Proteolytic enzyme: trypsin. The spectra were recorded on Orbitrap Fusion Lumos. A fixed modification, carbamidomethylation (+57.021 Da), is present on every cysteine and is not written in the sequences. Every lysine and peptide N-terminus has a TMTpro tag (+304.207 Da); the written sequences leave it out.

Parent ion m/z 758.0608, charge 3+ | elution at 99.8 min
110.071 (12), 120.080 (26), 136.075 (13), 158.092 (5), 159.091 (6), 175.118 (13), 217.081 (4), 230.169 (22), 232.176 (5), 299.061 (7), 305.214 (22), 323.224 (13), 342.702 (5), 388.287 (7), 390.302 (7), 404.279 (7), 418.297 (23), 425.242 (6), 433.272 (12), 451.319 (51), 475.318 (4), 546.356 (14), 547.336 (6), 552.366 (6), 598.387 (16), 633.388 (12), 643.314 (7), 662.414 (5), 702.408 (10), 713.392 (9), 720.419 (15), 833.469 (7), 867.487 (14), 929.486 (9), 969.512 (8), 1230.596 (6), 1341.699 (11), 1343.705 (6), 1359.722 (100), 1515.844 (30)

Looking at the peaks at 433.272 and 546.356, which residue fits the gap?
That is a gap of 113.084, so it matches leucine or isoleucine (L/I) (residue mass 113.084).

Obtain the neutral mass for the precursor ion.
The value is 2271.161 Da, the product of (m/z − 1.00728) and 3.

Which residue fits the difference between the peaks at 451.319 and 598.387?
Subtraction gives 147.068, which matches the residue mass of phenylalanine (F) (147.068).

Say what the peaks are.
451.319 → y1
120.080 → imm F
305.214 → whole tag
598.387 → y2
720.419 → b4
546.356 → b2
867.487 → b5
633.388 → b3
433.272 → b1
702.408 → b4-18
929.486 → y5
1230.596 → b8

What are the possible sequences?
QISSFM[+15.9949]SEISDEFK
How sure: 99%
Also possible: none

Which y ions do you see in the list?
y1, y2 and y5.

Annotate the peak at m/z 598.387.
The identity of the m/z 598.387 peak is y2: the last 2 residues (FK), charge 1+.

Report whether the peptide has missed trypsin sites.
There are none.

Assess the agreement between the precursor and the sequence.
A theoretical m/z of 758.0603 puts the error at +0.7 ppm.